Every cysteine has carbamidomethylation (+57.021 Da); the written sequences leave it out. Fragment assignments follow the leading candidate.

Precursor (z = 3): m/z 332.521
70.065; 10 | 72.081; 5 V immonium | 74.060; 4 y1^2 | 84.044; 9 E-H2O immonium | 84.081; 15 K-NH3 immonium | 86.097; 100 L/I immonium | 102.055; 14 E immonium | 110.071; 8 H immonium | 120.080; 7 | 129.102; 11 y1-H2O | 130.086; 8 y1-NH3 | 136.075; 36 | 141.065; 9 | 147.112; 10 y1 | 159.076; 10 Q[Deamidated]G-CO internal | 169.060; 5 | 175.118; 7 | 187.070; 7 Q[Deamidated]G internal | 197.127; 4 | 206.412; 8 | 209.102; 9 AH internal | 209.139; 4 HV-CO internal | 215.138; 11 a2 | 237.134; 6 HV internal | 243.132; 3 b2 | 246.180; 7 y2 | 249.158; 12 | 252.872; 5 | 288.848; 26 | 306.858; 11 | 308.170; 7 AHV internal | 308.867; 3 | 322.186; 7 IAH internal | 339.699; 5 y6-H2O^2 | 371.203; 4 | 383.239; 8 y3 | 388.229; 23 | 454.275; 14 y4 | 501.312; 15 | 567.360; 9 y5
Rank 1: LQ[Deamidated]GEIAHVK
Chance of being right: 0.99
Modifications: deamidation on Q2
Molecular formula: C44H74N12O14
Matched intensity: 61%
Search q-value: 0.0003
Measured neutral mass: 994.541 Da
Residues whose order the peaks leave open: L1-Q2, G3-E4

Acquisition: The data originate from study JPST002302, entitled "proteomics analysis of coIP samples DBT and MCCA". In terms of species, the sample is from Mus musculus. Sample conditions: genotype: wild type; treatment: anti-DBT antibody pull-down. Protein digestion was performed with trypsin. Note that the data were acquired on Q Exactive with HCD fragmentation.